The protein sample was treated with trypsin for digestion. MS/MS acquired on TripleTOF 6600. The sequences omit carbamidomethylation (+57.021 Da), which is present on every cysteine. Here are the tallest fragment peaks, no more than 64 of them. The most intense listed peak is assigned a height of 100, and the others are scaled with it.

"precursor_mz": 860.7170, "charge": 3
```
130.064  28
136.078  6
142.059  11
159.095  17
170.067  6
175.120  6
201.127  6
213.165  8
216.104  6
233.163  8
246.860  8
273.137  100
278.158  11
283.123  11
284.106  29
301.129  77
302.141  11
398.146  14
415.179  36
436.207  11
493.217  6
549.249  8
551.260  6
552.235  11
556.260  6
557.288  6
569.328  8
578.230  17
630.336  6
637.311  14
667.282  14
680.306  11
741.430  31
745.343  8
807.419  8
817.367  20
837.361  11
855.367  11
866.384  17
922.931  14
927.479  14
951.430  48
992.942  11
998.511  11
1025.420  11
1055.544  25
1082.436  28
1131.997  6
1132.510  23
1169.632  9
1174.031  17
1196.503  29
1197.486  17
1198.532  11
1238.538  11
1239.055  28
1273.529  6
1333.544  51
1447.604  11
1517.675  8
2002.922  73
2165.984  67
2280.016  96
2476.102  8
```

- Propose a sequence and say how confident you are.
  NWNYTGLVDAIHNGEGNCWTMK (0.99)

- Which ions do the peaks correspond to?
  136.078	immonium Y
273.137	a2+
278.158	y2+
283.123	b2-H2O+
284.106	b2-NH3+
301.129	b2+
398.146	b3-NH3+
415.179	b3+
578.230	b4+
667.282	y11++
866.384	y15++
922.931	y16++
951.430	y17++
992.942	y18-H2O++
1025.420	y8+
1082.436	y9+
1131.997	y20-NH3++
1196.503	y10+
1333.544	y11+
1517.675	y13+
2002.922	y18+
2165.984	y19+
2280.016	y20+

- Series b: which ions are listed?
  b2, b3 and b4.

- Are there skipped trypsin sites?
  No missed cleavages.

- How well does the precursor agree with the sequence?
  Since the calculated m/z is 860.7180, the error works out to -1.2 ppm.

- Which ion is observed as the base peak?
  Ion a2+ is the peak at m/z 273.137: the first 2 residues (NW), charge 1+, minus CO.